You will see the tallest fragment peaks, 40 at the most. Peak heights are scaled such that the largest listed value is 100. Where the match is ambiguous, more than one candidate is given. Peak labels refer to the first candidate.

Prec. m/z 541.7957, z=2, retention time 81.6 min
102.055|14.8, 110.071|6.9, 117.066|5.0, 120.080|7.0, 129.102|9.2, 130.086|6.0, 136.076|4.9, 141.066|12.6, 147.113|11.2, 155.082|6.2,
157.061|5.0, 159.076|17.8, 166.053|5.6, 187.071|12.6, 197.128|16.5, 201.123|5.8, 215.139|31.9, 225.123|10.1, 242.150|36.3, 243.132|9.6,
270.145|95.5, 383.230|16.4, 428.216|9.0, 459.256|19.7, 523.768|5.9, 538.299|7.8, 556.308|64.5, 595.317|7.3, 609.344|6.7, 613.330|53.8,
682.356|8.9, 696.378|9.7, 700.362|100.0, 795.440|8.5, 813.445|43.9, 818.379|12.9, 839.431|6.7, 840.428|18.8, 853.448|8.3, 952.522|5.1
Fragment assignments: {"y1 +K": 147.113, "y5": 459.256, "y6 +P": 556.308, "y7 +G": 613.330, "y8 +S": 700.362, "y9 +L": 813.445, "b2 +(+27.99)-GA": 157.061, "b3 +I": 270.145, "b4 +L": 383.230, "y1-H2O": 129.102, "y1-NH3": 130.086, "y6-H2O": 538.299, "y7-H2O": 595.317, "y8-H2O": 682.356, "y9-H2O": 795.440, "a3": 242.150, "internal GT-H2O": 141.066, "internal GP": 155.082, "internal GT": 159.076, "internal LS": 201.123}
First choice: (+27.99)-GAILSGPPGTGK (very likely, 85%)
PTMs: formylation on the N-terminus
Formula: C47H79N13O16
Precursor mass error: +0.1 ppm
Intensity explained: 72%
Backbone bonds with an ion: 7 of 11
Measured neutral mass: 1081.577 Da
Stretches of unproven order: G1-A2, P8-G11

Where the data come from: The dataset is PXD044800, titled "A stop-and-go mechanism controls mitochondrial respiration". Source species: Saccharomyces cerevisiae. Sample details: material: mitochondria. Proteolytic enzyme: trypsin. Measurements were performed with Orbitrap Exploris 480 as the instrument.